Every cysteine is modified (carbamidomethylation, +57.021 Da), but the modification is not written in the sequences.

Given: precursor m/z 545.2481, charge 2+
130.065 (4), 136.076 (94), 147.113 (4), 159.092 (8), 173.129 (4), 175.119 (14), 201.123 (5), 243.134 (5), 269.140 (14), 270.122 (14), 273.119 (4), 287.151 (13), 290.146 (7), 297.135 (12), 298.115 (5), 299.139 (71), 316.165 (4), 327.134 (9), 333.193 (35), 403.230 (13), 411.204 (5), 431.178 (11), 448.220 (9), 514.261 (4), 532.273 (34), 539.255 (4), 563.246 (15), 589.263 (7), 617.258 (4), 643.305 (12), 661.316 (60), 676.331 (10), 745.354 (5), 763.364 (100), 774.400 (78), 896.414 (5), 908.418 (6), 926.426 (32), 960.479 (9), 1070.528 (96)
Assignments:
147.11,y1+ +K
333.19,y2+ +W
448.22,y3+ +D
563.25,y4+ +D
676.33,y5+ +I
763.36,y6+ +S
926.43,y7+ +Y
327.13,b2+ +YY
316.17,y2-NH3+
273.12,y4-H2O++
745.35,y6-H2O+
908.42,y7-H2O+
299.14,a2+
173.13,int. SI-CO
201.12,int. SI
431.18,int. SIDD
136.08,Imm-Y
159.09,Imm-W
Rank 1: YYSIDDWK (99%)
Modifications: none; Monoisotopic mass: 1088.4815 Da; Precursor error: +0.2 ppm; Explained intensity: 50%; Backbone bonds with an ion: 7 of 7; Protein's organism: Trichoplusia ni; Neutral mass: 1088.482 Da

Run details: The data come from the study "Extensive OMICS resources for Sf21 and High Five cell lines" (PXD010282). The study's record names Spodoptera frugiperda and Trichoplusia ni. Experimental condition: strain: High Five; material: cells; extract: tryptic peptides, high pH reversed-phase prefractionated; method: MaxQuant Andromeda peak list, HCD FTMS. Digestion protease: trypsin. Multiply charged fragments may be listed at their singly charged m/z, since the data were charge-deconvoluted.